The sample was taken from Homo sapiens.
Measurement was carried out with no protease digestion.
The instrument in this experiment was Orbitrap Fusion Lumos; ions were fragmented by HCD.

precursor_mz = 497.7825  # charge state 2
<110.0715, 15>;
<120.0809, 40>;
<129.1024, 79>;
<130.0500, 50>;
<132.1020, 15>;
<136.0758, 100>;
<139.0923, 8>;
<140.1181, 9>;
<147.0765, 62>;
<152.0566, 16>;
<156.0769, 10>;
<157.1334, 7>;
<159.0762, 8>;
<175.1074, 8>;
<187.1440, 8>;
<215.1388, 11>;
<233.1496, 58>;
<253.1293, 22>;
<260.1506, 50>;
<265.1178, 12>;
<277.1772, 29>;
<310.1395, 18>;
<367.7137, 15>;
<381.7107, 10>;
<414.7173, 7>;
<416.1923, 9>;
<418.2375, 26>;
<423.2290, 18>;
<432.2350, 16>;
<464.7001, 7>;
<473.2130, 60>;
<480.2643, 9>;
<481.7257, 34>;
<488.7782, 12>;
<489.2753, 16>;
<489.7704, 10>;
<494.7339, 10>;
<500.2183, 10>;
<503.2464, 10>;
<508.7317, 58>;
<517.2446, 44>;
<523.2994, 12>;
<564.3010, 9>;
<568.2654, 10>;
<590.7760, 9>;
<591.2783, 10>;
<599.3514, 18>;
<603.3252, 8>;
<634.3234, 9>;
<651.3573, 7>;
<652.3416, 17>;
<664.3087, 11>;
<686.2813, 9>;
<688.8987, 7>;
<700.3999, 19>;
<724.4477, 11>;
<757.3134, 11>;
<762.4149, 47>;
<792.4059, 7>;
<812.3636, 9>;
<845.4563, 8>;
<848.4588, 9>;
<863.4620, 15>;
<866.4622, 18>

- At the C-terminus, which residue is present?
  L/I, that is, leucine or isoleucine.

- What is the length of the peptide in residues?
  Peptide length = 9 residues.

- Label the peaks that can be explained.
  132.1020 [y1], 233.1496 [y2], 564.3010 [y5], 866.4622 [y8], 599.3514 [b6], 762.4149 [b7], 381.7107 [b7++], 863.4620 [b8], 432.2350 [b8++], 215.1388 [y2-H2O], 848.4588 [y8-H2O], 845.4563 [b8-H2O], 423.2290 [b8-H2O++], 488.7782 [precursor-H2O++], 136.0758 [imm(Y)]

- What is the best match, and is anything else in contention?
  {"KSKSPAYTL": "99%"}

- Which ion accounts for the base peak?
  m/z 136.0758, ion imm(Y), the immonium ion of tyrosine.

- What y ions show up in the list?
  y1, y2, y5 and y8.